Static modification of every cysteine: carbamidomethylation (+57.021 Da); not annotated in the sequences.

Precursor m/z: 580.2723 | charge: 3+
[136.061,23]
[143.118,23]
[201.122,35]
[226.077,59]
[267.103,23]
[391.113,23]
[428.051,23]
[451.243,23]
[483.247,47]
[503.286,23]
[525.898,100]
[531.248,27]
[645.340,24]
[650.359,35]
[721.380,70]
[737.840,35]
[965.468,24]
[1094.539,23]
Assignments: 721.380 [y6], 483.247 [y8++], 201.122 [a2], 650.359 [y5], 965.468 [y8], 451.243 [y8-CH4SO++], 503.286 [y4]
Match: DLNNESTPM(+15.99)AFENIK, 90%
Modifications: oxidation on M9; Molecular formula: C73H115N19O28S; Calculated monoisotopic mass: 1737.7880 Da; Precursor error: +4.1 ppm; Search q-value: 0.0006; Stretches of unproven order: D1-T7, P8-M9, E12-K15

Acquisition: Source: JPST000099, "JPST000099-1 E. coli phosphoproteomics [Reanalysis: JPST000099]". The sample derives from Escherichia coli. Sample details: extract: phosphopeptide enrichment. The proteins underwent trypsin digestion. Acquired on TripleTOF 5600.